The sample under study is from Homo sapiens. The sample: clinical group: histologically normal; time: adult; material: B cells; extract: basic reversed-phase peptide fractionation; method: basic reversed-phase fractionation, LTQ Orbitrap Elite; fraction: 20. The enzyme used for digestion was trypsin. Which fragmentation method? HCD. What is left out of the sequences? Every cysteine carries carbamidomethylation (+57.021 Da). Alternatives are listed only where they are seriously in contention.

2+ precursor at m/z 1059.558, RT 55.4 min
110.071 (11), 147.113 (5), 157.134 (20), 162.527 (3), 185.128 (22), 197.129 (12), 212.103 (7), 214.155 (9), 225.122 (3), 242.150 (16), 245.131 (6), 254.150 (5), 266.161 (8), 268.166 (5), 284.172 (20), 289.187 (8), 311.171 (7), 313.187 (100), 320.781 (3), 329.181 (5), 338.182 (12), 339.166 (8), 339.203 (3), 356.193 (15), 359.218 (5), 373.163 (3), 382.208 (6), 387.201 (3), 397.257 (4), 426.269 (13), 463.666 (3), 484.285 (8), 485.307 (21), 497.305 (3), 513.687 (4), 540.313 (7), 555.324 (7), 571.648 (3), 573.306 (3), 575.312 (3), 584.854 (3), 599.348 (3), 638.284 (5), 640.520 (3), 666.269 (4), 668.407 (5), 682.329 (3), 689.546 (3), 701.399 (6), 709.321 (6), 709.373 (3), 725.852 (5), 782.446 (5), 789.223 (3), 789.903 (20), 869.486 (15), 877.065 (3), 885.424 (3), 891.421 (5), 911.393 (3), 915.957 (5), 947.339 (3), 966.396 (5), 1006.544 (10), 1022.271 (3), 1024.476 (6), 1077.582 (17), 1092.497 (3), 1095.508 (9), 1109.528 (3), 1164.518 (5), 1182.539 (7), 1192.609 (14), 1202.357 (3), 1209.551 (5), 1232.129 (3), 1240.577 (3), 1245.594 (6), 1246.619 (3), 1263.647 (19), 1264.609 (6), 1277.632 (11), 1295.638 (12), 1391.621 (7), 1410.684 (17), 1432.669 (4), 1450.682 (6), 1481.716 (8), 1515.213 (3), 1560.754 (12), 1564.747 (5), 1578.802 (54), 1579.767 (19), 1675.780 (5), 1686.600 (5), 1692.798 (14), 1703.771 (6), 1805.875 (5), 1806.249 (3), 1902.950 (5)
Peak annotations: 147.113 is y1 | 284.172 is y2 | 397.257 is y3 | 484.285 is y4 | 555.324 is y5 | 668.407 is y6 | 782.446 is y7 | 869.486 is y8 | 1006.544 is y9 | 1077.582 is y10 | 1192.609 is y11 | 1263.647 is y12 | 1578.802 is y15 | 789.903 is y15^2 | 185.128 is b2 | 313.187 is b3 | 426.269 is b4 | 540.313 is b5 | 725.852 is b14^2 | 266.161 is y2-H2O | 1246.619 is y12-NH3 | 157.134 is a2 | 212.103 is int(NP) | 214.155 is int(IQ-CO) | 242.150 is int(IQ) | 338.182 is int(SIH) | 356.193 is int(QIN) | 387.201 is int(PAFA) | 110.071 is imm(H)
Best candidate: AIQINPAFADAHSNLASIHK, probability 0.99
Formula: C94H148N28O28; Calculated monoisotopic mass: 2117.1018 Da; Species: Homo sapiens; Precursor neutral mass: 2117.101 Da